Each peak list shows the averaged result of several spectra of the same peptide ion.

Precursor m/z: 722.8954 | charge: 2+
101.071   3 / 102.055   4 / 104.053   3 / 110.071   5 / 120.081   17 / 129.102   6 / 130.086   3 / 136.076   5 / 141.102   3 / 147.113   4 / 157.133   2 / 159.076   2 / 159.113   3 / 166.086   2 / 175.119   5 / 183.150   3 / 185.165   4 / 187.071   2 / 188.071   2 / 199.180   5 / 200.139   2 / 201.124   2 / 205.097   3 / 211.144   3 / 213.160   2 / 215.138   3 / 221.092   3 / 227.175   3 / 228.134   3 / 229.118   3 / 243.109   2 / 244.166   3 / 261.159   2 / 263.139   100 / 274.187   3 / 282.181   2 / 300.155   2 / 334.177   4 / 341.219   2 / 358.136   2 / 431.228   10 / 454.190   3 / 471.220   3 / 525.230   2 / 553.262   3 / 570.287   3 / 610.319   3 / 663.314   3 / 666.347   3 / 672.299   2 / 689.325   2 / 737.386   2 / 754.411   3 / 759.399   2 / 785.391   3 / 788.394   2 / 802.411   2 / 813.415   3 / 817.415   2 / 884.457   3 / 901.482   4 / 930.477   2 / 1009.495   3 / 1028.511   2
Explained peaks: 263.139 (y(2)) | 120.081 (imm(F)) | 431.228 (y(4)) | 901.482 (b(9)) | 185.165 (a(2)) | 334.177 (y(3)) | 570.287 (b(6)) | 553.262 (b(6)-NH3) | 666.347 (b(7)-NH3) | 211.144 (internal IP) | 754.411 (b(8)) | 884.457 (b(9)-NH3) | 183.150 (internal IP-CO) | 358.136 (internal DNGA) | 737.386 (b(8)-NH3) | 213.160 (b(2)) | 261.159 (internal FI) | 166.086 (y(1)) | 243.109 (internal NGA) | 282.181 (internal IPA)
ID: LVDNGAIAFIPAPF (99%)
Mods: none; Chemical formula: C70H105N15O18; Explained intensity: 58%; Cleavages seen: 8 of 13; Source protein: Exoribonuclease 2 (rnb, P30850); Order taken from the database: L1-V2, D3-A6, I7-A8

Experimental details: Species of origin: Escherichia coli. Fragmentation: HCD.